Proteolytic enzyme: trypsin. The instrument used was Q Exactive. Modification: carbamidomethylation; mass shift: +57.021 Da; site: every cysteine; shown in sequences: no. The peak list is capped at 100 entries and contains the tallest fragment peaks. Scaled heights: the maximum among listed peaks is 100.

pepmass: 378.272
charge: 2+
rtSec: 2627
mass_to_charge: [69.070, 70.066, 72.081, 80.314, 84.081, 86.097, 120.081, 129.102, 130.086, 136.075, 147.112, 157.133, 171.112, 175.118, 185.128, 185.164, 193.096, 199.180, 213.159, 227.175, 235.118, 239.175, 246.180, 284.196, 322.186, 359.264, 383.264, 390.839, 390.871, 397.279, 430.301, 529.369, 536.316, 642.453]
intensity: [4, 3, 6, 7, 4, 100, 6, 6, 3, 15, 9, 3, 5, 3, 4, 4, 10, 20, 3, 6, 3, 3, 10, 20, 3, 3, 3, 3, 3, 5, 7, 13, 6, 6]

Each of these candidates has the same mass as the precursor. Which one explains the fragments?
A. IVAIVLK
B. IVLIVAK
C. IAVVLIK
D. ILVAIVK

Candidate D.

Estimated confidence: 0.98
Matched peaks: Imm-V = 72.081, Imm-K-NH3 = 84.081, Imm-L/I = 86.097, y1-H2O = 129.102, y1-NH3 = 130.086, y1 = 147.112, int. AI-CO = 157.133, int. VA = 171.112, int. AI = 185.128, int. LV-CO = 185.164, a2 = 199.180, int. LV = 213.159, b2 = 227.175, y2 = 246.180, int. LVA = 284.196, y3 = 359.264, int. VAIV = 383.264, b4 = 397.279, y4 = 430.301, y5 = 529.369, y6 = 642.453